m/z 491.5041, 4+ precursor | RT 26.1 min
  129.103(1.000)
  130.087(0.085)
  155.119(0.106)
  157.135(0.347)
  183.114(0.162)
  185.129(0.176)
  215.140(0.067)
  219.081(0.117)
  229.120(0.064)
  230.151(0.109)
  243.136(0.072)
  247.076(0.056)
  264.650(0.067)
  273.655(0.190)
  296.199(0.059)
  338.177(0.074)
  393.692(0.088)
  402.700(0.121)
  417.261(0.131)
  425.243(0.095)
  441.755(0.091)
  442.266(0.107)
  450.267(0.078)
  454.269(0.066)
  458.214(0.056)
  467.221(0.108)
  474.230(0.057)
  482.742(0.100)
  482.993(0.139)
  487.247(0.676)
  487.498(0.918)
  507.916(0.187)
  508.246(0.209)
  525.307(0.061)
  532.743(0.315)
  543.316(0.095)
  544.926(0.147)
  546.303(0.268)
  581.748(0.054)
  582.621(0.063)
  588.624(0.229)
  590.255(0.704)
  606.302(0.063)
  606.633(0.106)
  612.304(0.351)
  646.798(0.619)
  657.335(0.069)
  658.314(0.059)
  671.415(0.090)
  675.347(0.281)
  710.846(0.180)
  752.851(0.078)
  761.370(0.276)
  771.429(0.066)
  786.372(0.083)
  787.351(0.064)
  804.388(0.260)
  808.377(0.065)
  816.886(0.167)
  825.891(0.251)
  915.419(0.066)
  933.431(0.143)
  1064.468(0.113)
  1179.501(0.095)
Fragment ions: 417.261 (y3 +RNK), 546.303 (y4 +E), 273.655 (y4²⁺), 675.347 (y5 +E), 338.177 (y5²⁺), 804.388 (y6 +E), 402.700 (y6²⁺), 933.431 (y7 +E), 467.221 (y7²⁺), 1064.468 (y8 +M), 532.743 (y8²⁺), 1179.501 (y9 +D), 590.255 (y9²⁺), 646.798 (y10²⁺ +L), 710.846 (y11²⁺ +K), 474.230 (y11³⁺), 761.370 (y12²⁺ +T), 507.916 (y12³⁺), 825.891 (y13²⁺ +E), 588.624 (y14³⁺ +L), 612.304 (y15³⁺ +A), 442.266 (b4), 543.316 (b5 +T), 671.415 (b6 +K), 450.267 (b8²⁺ +LD), 606.302 (b15³⁺), 129.103 (y1-H2O), 130.087 (y1-NH3), 264.650 (y4-H2O²⁺), 657.335 (y5-H2O), 658.314 (y5-NH3), 786.372 (y6-H2O), 393.692 (y6-H2O²⁺), 915.419 (y7-H2O), 458.214 (y7-H2O²⁺), 752.851 (y12-NH3²⁺), 816.886 (y13-H2O²⁺), 183.114 (b2-NH3), 296.199 (b3-NH3), 425.243 (b4-NH3), 525.307 (b5-H2O), 441.755 (b8-NH3²⁺), 487.247 (precursor-NH3⁴⁺), 157.135 (int. AL-CO), 185.129 (int. AL), 215.140 (int. LE-CO), 219.081 (int. DM-CO), 229.120 (int. LD), 230.151 (int. TK), 243.136 (int. LE), 247.076 (int. DM), 487.498 (precursor-NH3⁴⁺ 13C), 508.246 (y12³⁺ 13C), 606.633 (b15³⁺ 13C)
Shortlist:
1. KALETKLDMEEEERNK | 99%
PTMs: none
Elemental formula: C81H139N23O31S
Theoretical neutral mass: 1961.9728 Da
Precursor mass error: +7.4 ppm
Explained intensity: 92%
Cleavages seen: 14 of 15
Protein: Kinesin-like protein KIF3A (KIF3A, Q9Y496)
Observed mass: 1961.987 Da
Order not shown by the fragments: R14-N15

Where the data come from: The material is from Homo sapiens. Cleaved with trypsin. Fragmentation: HCD.